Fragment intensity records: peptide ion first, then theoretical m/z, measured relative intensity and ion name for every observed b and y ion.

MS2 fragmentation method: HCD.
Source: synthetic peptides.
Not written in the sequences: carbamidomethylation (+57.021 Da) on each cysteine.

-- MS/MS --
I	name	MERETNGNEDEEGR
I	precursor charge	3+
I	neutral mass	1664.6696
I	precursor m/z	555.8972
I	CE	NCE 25
mz  int (%)  ion
175.119  2  y1
232.140  21  y2
245.616  1  y4^2
261.090  8  b2
303.130  4  y5^2
324.145  2  b5^2
361.183  30  y3
367.651  5  y6^2
381.166  9  b6^2
409.677  8  b7^2
417.191  3  b3
424.673  8  y7^2
453.183  6  y8^2
466.698  20  b8^2
490.226  50  y4
510.205  2  y9^2
531.219  32  b9^2
546.234  5  b4
560.729  1  y10^2
588.733  10  b10^2
605.253  100  y5
647.282  12  b5
653.254  3  b11^2
703.301  12  y12^2
734.295  48  y6
761.325  22  b6
767.822  11  y13^2
818.346  19  b7
848.338  10  y7
905.360  8  y8
932.389  14  b8
1019.402  1  y9
1061.432  2  b9
1176.459  1  b10

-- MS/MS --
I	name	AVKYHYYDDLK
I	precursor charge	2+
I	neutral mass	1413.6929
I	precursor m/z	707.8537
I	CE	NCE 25
mz  int (%)  ion
147.113  50  y1
260.197  72  y2
375.224  8  y3
462.271  9  b4
599.330  7  b5
622.801  100  y9^2
653.314  6  y5
672.335  5  y10^2
762.393  7  b6
816.377  16  y6
953.436  37  y7
1040.484  10  b8
1116.500  40  y8
1155.510  45  b9

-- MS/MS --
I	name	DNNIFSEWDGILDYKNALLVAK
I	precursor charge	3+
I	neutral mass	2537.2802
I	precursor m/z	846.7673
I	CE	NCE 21
mz  int (%)  ion
147.113  1  y1
218.150  1  y2
230.077  19  b2
344.120  30  b3
457.204  34  b4
510.316  1  y9^2
604.273  5  b5
624.372  1  y11^2
709.424  2  y13^2
766.938  4  y14^2
859.977  12  y15^2
924.499  8  y16^2
968.015  35  y17^2
1041.549  100  y18^2
1098.091  10  y19^2
1155.112  6  y20^2

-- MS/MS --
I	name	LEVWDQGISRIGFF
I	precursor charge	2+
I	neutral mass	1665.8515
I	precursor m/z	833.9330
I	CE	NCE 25
mz  int (%)  ion
166.086  14  y1
243.134  100  b2
313.155  32  y2
342.202  60  b3
370.176  17  y3
483.260  23  y4
512.782  1  y9^2
528.282  19  b4
570.296  1  y10^2
592.807  21  b10^2
639.361  27  y5
643.309  21  b5
649.349  4  b11^2
663.336  29  y11^2
677.859  16  b12^2
712.870  37  y12^2
726.393  85  y6
751.394  17  b13^2
771.367  13  b6
777.391  3  y13^2
828.389  10  b7
839.477  20  y7
896.499  80  y8
941.473  13  b8
1024.557  46  y9
1028.505  4  b9
1139.584  77  y10
1184.606  28  b10
1297.690  32  b11
1325.664  60  y11
1354.711  21  b12
1424.732  19  y12
1501.780  1  b13

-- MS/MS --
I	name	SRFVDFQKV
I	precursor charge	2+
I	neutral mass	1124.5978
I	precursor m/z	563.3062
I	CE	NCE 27
mz  int (%)  ion
118.086  2  y1
244.140  2  b2
246.181  35  y2
374.240  2  y3
376.690  3  b6^2
440.719  2  b7^2
490.277  10  b4
504.767  6  b8^2
521.308  13  y4
605.304  48  b5
636.335  2  y5
752.373  33  b6
880.431  100  b7
882.472  3  y7
1008.526  4  b8

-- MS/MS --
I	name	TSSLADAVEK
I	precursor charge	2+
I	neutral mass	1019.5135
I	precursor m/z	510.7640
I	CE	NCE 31
mz  int (%)  ion
147.113  17  y1
189.087  60  b2
276.119  7  b3
276.155  13  y2
373.208  5  y7^2
375.224  10  y3
389.203  4  b4
416.724  2  y8^2
446.261  17  y4
460.240  4  b5
561.288  31  y5
632.325  96  y6
646.304  2  b7
745.409  38  y7
832.441  100  y8
919.473  19  y9

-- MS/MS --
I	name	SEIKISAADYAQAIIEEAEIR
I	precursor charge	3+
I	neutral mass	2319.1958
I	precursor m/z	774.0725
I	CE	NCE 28
mz  int (%)  ion
175.119  9  y1
288.203  13  y2
330.166  1  b3
417.246  10  y3
430.230  5  y7^2
458.243  10  b9^2
486.772  2  y8^2
488.283  16  y4
522.290  2  y9^2
539.774  20  b10^2
571.345  7  b5
575.293  17  b11^2
586.320  5  y10^2
617.325  27  y5
639.322  30  b12^2
658.377  4  b6
674.841  47  b13^2
729.414  5  b7
731.383  11  b14^2
746.368  69  y6
787.925  2  b15^2
800.451  8  b8
852.446  2  b16^2
859.452  100  y7
915.478  28  b9
972.536  54  y8
1043.573  33  y9
1078.542  12  b10
1149.579  14  b11
1171.632  12  y10
1242.669  3  y11
1277.637  5  b12
1348.674  10  b13
1461.758  3  b14

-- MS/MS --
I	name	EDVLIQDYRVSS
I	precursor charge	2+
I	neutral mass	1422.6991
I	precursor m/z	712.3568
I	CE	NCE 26
mz  int (%)  ion
106.050  1  y1
193.082  9  y2
245.077  39  b2
292.150  3  y3
344.145  80  b3
427.704  3  y7^2
448.251  12  y4
457.229  55  b4
484.246  6  y8^2
540.788  4  y9^2
566.785  6  b9^2
570.313  19  b5
590.322  4  y10^2
611.315  26  y5
616.320  4  b10^2
659.836  3  b11^2
698.372  3  b6
726.342  31  y6
813.399  2  b7
854.400  100  y7
967.484  60  y8
1080.568  27  y9
1132.563  5  b9
1179.637  3  y10
1231.632  4  b10
1294.664  1  y11
1318.664  1  b11

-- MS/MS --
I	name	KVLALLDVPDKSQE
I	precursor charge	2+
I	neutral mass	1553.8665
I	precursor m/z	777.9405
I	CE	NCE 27
mz  int (%)  ion
148.060  2  y1
228.171  10  b2
276.119  9  y2
341.255  16  b3
363.151  11  y3
412.292  18  b4
491.246  12  y4
525.376  33  b5
596.869  1  b11^2
606.273  3  y5
638.460  27  b6
640.385  8  b12^2
703.326  100  y6
704.414  21  b13^2
753.487  30  b7
802.394  33  y7
852.555  52  b8
917.421  31  y8
949.608  2  b9
1030.505  34  y9
1064.635  8  b10
1143.589  17  y10
1192.730  5  b11
1214.626  11  y11
1279.762  5  b12
1327.710  13  y12
1426.779  3  y13